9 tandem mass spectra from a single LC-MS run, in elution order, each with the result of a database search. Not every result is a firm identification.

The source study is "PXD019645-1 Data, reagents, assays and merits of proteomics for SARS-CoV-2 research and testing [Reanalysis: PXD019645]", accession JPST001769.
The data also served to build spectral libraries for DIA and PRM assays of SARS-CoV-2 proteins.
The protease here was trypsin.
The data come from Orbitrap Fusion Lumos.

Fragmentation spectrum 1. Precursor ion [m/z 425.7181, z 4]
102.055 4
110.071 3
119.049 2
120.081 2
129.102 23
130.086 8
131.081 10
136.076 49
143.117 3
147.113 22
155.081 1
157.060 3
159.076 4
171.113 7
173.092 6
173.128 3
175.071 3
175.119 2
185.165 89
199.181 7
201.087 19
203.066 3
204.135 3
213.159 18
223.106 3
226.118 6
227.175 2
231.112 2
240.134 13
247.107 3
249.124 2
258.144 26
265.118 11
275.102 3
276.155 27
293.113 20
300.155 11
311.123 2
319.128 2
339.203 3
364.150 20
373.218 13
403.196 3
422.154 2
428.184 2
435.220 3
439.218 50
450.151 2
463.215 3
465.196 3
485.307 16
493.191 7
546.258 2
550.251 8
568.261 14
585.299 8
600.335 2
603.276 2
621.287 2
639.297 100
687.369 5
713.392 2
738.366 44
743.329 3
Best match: no reliable match

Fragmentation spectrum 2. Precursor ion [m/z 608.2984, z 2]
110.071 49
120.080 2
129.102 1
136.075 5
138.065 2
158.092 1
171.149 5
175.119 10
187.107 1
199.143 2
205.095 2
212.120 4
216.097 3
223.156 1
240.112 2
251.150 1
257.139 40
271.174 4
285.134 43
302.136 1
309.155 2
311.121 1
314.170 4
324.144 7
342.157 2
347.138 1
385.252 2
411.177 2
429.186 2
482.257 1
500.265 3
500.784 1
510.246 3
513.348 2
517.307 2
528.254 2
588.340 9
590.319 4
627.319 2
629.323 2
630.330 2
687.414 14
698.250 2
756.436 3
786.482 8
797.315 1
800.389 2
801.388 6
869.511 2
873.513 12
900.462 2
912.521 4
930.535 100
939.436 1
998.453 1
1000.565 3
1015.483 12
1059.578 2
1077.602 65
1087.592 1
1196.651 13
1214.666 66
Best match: none found

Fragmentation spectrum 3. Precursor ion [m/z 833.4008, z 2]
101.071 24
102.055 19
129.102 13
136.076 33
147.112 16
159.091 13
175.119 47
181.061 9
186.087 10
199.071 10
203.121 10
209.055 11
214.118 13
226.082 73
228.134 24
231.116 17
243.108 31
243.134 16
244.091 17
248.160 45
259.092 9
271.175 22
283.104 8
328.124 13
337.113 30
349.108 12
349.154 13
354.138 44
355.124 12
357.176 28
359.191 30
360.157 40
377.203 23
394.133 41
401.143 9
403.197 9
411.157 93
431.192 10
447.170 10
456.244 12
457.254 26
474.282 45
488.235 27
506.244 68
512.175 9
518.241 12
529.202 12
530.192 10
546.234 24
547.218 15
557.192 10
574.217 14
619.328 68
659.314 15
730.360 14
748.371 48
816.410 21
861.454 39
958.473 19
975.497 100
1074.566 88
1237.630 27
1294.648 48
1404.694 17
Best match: no peptide assigned

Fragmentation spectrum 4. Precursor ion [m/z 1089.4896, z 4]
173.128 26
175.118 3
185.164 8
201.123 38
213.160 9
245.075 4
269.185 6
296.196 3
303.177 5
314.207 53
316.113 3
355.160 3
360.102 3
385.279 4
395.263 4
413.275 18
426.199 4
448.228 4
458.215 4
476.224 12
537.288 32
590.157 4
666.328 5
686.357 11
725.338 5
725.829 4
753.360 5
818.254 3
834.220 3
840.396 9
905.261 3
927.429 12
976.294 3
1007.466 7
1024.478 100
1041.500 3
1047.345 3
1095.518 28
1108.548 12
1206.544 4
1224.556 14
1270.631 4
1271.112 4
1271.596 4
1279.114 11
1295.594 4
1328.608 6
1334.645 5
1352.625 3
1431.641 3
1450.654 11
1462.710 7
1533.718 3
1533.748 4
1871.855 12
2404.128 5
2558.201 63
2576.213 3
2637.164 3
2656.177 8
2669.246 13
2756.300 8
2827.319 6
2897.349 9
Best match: unidentified

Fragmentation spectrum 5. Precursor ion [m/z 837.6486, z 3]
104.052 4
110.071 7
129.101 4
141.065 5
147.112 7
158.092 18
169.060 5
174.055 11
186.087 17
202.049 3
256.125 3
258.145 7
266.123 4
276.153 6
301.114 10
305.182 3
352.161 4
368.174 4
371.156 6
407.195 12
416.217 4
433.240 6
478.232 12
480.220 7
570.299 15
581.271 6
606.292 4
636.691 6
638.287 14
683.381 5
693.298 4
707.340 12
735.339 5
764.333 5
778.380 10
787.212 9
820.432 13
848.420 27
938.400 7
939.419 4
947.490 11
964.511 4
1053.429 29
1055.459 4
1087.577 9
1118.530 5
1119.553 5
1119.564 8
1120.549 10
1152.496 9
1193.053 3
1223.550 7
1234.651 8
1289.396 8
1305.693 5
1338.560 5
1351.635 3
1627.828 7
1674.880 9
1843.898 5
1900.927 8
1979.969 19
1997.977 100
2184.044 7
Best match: no reliable match

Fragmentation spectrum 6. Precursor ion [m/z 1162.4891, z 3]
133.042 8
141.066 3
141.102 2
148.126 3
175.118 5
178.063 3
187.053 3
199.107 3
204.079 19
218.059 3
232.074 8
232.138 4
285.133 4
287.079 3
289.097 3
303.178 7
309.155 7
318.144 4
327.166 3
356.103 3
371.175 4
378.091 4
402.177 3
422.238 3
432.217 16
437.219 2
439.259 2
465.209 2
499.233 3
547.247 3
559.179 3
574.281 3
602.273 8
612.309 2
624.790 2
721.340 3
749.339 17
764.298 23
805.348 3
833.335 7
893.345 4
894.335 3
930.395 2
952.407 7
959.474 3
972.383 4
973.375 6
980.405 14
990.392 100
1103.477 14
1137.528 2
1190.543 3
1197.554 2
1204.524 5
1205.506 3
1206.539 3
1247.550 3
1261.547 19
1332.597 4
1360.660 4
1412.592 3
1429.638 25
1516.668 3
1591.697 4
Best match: unidentified

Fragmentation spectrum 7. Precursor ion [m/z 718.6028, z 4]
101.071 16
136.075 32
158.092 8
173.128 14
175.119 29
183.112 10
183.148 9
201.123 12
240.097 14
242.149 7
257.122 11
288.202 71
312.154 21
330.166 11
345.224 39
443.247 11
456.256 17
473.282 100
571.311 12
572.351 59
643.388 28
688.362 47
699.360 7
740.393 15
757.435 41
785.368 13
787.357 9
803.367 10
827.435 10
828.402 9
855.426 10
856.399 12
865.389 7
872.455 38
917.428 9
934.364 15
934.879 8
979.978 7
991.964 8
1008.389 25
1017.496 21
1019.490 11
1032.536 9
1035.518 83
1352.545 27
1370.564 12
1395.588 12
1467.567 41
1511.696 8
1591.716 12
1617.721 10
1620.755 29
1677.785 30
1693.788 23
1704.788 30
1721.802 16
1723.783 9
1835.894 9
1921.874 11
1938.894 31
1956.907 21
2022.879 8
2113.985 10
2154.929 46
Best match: no confident match

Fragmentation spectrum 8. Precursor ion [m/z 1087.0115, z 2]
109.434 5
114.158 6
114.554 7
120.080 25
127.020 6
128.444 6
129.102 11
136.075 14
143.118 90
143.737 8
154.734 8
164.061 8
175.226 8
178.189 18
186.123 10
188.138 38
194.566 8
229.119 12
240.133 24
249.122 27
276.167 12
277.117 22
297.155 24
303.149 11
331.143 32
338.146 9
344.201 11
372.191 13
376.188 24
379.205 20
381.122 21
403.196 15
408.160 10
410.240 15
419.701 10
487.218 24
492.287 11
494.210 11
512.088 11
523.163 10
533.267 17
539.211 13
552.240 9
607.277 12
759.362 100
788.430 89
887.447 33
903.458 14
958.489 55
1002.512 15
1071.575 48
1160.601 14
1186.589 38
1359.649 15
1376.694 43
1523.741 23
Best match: unidentified

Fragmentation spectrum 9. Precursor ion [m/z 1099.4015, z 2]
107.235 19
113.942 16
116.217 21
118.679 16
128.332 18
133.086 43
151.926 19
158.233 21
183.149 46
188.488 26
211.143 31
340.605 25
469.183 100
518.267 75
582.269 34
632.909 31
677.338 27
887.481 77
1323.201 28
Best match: unassigned